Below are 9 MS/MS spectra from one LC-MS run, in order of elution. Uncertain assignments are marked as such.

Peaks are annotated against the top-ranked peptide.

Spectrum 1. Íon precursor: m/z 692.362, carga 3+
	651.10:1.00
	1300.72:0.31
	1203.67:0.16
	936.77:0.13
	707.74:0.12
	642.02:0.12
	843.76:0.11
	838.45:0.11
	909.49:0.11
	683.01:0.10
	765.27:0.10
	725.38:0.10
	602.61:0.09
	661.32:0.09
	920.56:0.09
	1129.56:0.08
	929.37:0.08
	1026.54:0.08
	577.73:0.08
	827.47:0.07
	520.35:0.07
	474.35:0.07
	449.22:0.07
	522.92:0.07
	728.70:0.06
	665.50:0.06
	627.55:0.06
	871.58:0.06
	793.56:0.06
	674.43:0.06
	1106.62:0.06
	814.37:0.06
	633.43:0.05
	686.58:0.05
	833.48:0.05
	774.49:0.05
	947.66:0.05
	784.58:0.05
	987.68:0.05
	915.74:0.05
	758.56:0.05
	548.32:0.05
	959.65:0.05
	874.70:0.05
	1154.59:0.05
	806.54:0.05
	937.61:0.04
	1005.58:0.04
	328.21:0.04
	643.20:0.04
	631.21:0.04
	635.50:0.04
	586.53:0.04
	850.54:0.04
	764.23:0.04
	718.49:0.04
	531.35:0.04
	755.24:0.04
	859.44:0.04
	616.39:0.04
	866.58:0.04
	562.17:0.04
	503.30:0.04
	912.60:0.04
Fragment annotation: y4 at 474.35; y6 at 718.49; y7 at 833.48; y8 at 920.56; y10 at 1106.62; y11 at 1203.67; y11 2+ at 602.61; y12 at 1300.72; y12 2+ at 651.10; y13 2+ at 707.74; b4 at 449.22; b5 at 548.32; b6 at 661.32; b7 at 774.49; b8 at 871.58; b11 at 1154.59; y12-H2O 2+ at 642.02; b16-H2O 2+ at 827.47
Peptide matches:
- FGEDVIIPPSVSDEDAKKK picked at isotope +1, almost certain, 99%
Calculated mass: 2073.0630 Da
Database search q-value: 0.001

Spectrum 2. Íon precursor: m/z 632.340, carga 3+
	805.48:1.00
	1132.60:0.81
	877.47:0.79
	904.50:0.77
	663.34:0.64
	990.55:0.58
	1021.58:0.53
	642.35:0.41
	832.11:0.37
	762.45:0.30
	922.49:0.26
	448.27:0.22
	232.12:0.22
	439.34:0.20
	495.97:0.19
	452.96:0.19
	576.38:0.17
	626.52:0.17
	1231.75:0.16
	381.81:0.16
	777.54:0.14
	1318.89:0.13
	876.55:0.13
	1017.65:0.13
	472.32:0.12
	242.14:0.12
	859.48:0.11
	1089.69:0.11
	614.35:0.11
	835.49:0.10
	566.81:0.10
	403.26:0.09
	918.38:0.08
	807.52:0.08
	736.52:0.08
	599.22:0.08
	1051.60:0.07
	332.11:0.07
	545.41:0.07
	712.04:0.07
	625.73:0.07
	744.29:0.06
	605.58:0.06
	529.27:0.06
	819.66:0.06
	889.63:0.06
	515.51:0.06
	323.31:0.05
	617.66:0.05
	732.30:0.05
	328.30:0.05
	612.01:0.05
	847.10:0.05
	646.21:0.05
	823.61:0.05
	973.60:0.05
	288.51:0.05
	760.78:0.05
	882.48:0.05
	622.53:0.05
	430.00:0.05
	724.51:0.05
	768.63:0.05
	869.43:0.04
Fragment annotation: y2 at 232.12; y4 at 448.27; y5 at 576.38; y6 at 663.34; y7 at 762.45; y7 2+ at 381.81; y8 at 877.47; y8 2+ at 439.34; y9 at 990.55; y9 2+ at 495.97; y10 at 1089.69; y10 2+ at 545.41; y13 2+ at 712.04; b4 at 472.32; b5 at 529.27; b6 at 642.35; b7 at 805.48; b7 2+ at 403.26; b8 at 904.50; b8 2+ at 452.96; b9 at 1017.65; b10 at 1132.60; b10 2+ at 566.81; b11 at 1231.75; b15 2+ at 832.11; y8-H2O at 859.48; y9-NH3 at 973.60; a6 at 614.35; a7 at 777.54; a8 at 876.55
Peptide matches:
- VRTDGLYVLDVSKTDGR picked at isotope +1, almost certain, 99%
Calculated mass: 1892.9956 Da
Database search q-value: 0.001

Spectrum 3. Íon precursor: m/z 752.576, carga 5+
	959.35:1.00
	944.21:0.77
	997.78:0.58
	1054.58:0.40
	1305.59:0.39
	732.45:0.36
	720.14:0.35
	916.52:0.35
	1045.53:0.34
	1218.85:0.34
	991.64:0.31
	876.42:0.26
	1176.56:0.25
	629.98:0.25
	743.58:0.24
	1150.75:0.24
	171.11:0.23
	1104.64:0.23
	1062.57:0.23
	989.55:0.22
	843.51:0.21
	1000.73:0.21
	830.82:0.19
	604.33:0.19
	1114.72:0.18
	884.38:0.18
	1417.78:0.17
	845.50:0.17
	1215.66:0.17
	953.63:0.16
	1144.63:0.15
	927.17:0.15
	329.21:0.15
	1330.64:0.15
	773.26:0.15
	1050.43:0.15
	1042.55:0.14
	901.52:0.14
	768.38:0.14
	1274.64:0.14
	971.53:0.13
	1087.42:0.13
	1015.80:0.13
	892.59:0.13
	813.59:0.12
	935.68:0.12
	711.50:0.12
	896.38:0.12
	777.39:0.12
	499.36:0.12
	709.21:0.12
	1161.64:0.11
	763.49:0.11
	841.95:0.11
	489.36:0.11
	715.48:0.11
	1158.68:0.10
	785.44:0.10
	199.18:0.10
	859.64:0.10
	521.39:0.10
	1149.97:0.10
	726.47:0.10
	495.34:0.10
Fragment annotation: y4 at 489.36; y5 at 604.33; y6 at 732.45; y7 at 845.50; y8 at 916.52; y9 at 1045.53; y10 at 1144.63; y11 at 1215.66; y12 at 1330.64; y13 at 1417.78; y17 2+ at 944.21; y17 3+ at 629.98; y18 2+ at 1000.73; y19 2+ at 1050.43; y20 2+ at 1114.72; y20 3+ at 743.58; y21 2+ at 1149.97; y22 2+ at 1218.85; y26 3+ at 959.35; y27 3+ at 997.78; y29 3+ at 1054.58; y30 3+ at 1087.42; b2 at 171.11; b5 at 499.36; b8 at 768.38; b13-NH3 at 1305.59; y18-H2O 2+ or y27-H2O 3+ at 991.64
Peptide matches:
- AVAEQVGIDPENVHAEVLPEDKSDAVEAIQDEGRK picked at isotope +1, almost certain, 98%
Calculated mass: 3756.8442 Da
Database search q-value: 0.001

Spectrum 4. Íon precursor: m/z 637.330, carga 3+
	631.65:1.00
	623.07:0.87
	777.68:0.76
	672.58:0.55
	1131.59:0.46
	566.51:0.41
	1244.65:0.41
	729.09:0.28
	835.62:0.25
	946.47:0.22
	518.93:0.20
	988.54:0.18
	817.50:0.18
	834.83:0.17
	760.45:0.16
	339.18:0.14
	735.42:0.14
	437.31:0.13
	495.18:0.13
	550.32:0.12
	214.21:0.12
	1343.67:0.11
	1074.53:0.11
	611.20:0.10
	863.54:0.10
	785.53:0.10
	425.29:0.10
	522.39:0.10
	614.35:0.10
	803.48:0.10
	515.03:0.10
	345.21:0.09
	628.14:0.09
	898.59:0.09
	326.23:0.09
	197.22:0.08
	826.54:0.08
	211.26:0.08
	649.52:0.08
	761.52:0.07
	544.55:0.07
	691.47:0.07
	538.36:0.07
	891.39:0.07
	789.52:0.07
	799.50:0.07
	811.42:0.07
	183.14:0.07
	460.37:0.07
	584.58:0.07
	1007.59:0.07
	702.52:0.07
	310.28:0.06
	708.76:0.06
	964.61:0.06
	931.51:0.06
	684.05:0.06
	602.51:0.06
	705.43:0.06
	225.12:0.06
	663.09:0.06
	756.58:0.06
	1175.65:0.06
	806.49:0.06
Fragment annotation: y3 at 345.21; y4 at 460.37; y6 at 817.50; y7 at 946.47; y8 at 1074.53; y9 at 1131.59; y9 2+ at 566.51; y10 at 1244.65; y10 2+ at 623.07; y11 at 1343.67; y11 2+ at 672.58; y12 2+ at 729.09; y13 2+ at 777.68; y13 3+ at 518.93; y14 2+ at 834.83; y15 2+ at 891.39; b9 at 964.61; y6-H2O at 799.50; b2-NH3 at 225.12; b3-H2O at 339.18; b4-NH3 at 437.31; b5-NH3 at 550.32; a2 at 214.21; prec-H2O 3+ at 631.65
Peptide matches:
- QLDPLVLGQEH[Carbamidomethyl]YDVAR, about even, 50%
- QLDPLVLGQE[Carbamidomethyl]HYDVAR, less likely, 10%
- QLDPLVLGQEHYD[Carbamidomethyl]VAR, less likely, 10%

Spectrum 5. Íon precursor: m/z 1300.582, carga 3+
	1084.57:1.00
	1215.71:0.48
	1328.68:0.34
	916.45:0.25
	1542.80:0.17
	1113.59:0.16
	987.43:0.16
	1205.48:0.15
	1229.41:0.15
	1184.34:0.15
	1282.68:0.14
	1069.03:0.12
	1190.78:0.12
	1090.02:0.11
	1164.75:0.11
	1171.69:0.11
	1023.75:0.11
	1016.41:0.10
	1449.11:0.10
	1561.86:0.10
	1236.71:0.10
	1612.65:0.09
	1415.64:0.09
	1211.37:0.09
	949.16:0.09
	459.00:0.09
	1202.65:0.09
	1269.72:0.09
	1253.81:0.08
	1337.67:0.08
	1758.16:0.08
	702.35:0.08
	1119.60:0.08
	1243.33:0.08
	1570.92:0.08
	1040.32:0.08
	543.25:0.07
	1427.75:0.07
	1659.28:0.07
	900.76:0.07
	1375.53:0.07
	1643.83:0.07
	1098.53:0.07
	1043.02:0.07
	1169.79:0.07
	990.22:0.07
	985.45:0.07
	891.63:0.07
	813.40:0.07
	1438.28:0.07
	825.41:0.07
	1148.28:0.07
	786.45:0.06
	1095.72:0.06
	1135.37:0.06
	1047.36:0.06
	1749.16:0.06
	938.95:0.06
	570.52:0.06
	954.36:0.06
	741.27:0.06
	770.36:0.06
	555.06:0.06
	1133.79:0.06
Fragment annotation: y7 at 916.45; y7 2+ at 459.00; y8 at 987.43; y9 at 1084.57; y10 at 1215.71; y11 at 1328.68; y12 at 1427.75; y13 at 1542.80; y14 at 1643.83; y20 2+ at 1169.79; y21 2+ at 1243.33; b8 at 813.40; b10 at 985.45; b11 at 1113.59; b15 at 1561.86; b17 2+ at 891.63; b23 2+ at 1236.71; b21-H2O 2+ at 1119.60; y17 2+ or y27-H2O 3+ at 1023.75
Peptide matches:
- SKPEDQGAGDQGLMFGYAC[Carbamidomethyl]NETDVLMPAPIC[Carbamidomethyl]YAHR picked at isotope +1, highly likely, 90%
Calculated mass: 3897.7219 Da
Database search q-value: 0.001

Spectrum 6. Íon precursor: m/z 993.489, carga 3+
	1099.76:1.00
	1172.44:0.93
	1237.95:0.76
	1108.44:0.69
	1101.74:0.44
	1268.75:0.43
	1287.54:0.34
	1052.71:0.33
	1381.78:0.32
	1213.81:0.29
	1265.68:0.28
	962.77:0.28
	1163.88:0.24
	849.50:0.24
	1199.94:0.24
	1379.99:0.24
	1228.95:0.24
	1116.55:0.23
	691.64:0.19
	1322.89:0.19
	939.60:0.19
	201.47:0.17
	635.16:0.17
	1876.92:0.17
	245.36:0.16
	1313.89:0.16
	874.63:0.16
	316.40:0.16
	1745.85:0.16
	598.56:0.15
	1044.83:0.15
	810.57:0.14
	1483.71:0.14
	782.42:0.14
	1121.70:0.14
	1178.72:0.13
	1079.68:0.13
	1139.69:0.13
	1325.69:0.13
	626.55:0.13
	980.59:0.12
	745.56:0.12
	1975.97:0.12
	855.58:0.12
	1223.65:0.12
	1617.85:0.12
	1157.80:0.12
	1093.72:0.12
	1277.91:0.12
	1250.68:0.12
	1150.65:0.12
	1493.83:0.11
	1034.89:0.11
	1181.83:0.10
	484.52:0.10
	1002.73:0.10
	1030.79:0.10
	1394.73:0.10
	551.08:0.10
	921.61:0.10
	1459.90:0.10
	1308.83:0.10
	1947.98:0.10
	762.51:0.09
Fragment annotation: y11 at 1325.69; y13 at 1483.71; y15 2+ at 855.58; b4 at 484.52; b5 at 598.56; b7 at 810.57; b8 at 939.60; b9 at 1052.71; b10 at 1139.69; b11 at 1268.75; b12 at 1381.78; b12 2+ at 691.64; b17 2+ at 962.77; b19 2+ at 1108.44; b20 2+ at 1172.44; b21 2+ at 1237.95; b22 2+ at 1287.54; b23 2+ at 1322.89; y21-H2O 2+ at 1181.83; b8-H2O at 921.61; b10-H2O at 1121.70; b11-H2O at 1250.68; b23-H2O 2+ at 1313.89; b11 2+ or y6 at 635.16
Peptide matches:
- IKLENPDELSELLSADRYQQMVADEA picked at isotope +1, almost certain, 99%
Calculated mass: 2976.4386 Da
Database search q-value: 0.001

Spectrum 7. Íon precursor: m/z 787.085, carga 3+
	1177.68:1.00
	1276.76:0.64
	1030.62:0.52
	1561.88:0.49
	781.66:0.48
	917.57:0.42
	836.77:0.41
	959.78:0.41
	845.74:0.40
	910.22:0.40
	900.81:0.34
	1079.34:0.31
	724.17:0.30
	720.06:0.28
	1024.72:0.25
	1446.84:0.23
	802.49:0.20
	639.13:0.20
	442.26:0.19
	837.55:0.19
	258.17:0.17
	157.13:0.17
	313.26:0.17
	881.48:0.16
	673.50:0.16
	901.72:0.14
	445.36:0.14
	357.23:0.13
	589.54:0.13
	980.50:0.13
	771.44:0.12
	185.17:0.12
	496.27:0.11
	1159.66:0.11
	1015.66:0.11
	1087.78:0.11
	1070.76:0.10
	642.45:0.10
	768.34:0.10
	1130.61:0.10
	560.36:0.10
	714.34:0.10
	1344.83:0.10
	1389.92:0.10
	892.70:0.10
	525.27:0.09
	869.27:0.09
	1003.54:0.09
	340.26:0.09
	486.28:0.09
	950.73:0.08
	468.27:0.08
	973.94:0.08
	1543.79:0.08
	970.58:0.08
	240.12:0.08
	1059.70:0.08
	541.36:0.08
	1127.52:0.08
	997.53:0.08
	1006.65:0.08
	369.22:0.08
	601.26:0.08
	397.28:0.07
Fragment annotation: y4 at 445.36; y5 at 560.36; y6 at 673.50; y7 at 802.49; y8 at 917.57; y9 at 1030.62; y10 at 1177.68; y10 2+ at 589.54; y11 at 1276.76; y11 2+ at 639.13; y12 at 1389.92; y13 at 1446.84; y13 2+ at 724.17; y14 at 1561.88; y14 2+ at 781.66; y15 2+ at 845.74; y16 2+ at 910.22; y17 2+ at 959.78; b2 at 185.17; b3 at 313.26; b4 at 442.26; b5 at 541.36; b9 at 970.58; b16 2+ at 900.81; y10-H2O at 1159.66; y17-H2O 2+ at 950.73; y19-H2O 2+ at 1079.34; a2 at 157.13
Peptide matches:
- AIQEVEQN[Deamidated]GIVFLDELDKVAK, almost certain, 98%
Calculated mass: 2358.2319 Da
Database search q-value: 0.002

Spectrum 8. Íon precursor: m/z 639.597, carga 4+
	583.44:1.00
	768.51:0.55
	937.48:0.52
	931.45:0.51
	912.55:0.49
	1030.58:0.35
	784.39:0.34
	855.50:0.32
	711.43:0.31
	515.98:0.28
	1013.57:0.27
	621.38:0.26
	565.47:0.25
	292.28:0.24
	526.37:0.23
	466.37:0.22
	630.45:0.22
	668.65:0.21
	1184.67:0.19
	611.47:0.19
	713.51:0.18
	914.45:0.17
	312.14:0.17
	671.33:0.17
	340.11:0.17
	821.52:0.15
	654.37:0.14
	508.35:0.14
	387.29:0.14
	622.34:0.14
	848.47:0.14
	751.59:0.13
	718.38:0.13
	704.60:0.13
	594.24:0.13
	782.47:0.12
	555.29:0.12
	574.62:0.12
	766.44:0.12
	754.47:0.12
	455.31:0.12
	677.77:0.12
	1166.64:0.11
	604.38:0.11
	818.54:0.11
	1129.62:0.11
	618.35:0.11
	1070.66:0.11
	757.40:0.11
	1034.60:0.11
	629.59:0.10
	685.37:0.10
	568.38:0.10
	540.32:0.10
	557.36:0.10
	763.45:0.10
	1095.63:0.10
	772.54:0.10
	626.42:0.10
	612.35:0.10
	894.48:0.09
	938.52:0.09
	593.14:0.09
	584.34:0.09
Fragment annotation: y3 at 387.29; y5 at 583.44; y6 at 654.37; y7 at 711.43; y8 at 768.51; y9 at 855.50; y10 at 912.55; y11 at 1013.57; y12 at 1070.66; y14 at 1184.67; y14 2+ at 593.14; y17 2+ at 713.51; b7 at 671.33; b8 at 784.39; b9 at 931.45; b10 at 1030.58; b11 at 1129.62; b8-H2O at 766.44; b9-NH3 at 914.45; y5-H2O or b11 2+ at 565.47; y5 M+1 at 584.34
Peptide matches:
- VNADAEALFVVAGLGGGTGSGGAPVLVR picked at isotope +1, almost certain, 99%
Calculated mass: 2553.3551 Da
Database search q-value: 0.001

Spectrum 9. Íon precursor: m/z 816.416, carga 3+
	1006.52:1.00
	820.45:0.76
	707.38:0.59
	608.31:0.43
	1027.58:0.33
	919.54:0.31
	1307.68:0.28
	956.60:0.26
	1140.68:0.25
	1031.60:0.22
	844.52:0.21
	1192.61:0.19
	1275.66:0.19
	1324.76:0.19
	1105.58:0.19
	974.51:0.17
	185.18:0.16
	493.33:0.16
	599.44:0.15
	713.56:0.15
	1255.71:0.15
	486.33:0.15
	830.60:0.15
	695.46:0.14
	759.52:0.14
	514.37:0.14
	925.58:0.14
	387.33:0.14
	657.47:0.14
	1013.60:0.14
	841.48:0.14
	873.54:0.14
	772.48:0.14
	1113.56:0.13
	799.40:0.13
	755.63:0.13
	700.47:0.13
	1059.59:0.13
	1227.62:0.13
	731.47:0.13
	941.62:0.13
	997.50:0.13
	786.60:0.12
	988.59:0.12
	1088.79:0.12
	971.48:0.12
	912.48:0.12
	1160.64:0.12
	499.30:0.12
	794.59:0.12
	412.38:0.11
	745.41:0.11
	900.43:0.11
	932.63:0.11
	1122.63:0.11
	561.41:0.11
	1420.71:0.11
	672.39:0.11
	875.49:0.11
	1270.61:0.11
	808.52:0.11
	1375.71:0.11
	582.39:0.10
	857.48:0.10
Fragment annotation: y3 at 493.33; y4 at 608.31; y5 at 707.38; y6 at 820.45; y7 at 919.54; y8 at 1006.52; y9 at 1105.58; y10 at 1192.61; y11 at 1307.68; y12 at 1420.71; b2 at 185.18; b5 at 412.38; b6 at 499.30; b8 at 713.56; b9 at 841.48; b10 at 956.60; b11 at 1027.58; b11 2+ at 514.37; b12 at 1140.68; b13 at 1255.71; b7-H2O at 582.39; b8-H2O at 695.46; b12-H2O at 1122.63; b14-H2O at 1324.76
Peptide matches:
- AIVGASTLQDALDSVSVLVDE[Carbamidomethyl]C[Carbamidomethyl]K, more likely than not, 65%
- AIVGASTLQDALDSVSVLVD[Carbamidomethyl]EC[Carbamidomethyl]K, less likely, 5%

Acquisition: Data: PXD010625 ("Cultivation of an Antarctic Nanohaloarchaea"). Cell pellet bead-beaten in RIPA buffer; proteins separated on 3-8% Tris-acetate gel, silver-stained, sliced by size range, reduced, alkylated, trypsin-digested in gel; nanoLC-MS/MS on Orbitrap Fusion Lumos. Experimental condition: run type: fraction series; organism: Candidatus Nanohaloarchaeum antarcticus with Halorubrum lacusprofundi (enrichment co-culture); material: cells (whole cell protein extract); extract: SDS-PAGE gel slice, in-gel trypsin digest; fraction: gel slice below 52 kDa. The sample was digested using trypsin. The experiment used Orbitrap Fusion Lumos as its mass spectrometer. Low-resolution MS/MS; allow 0.5 m/z on fragment masses.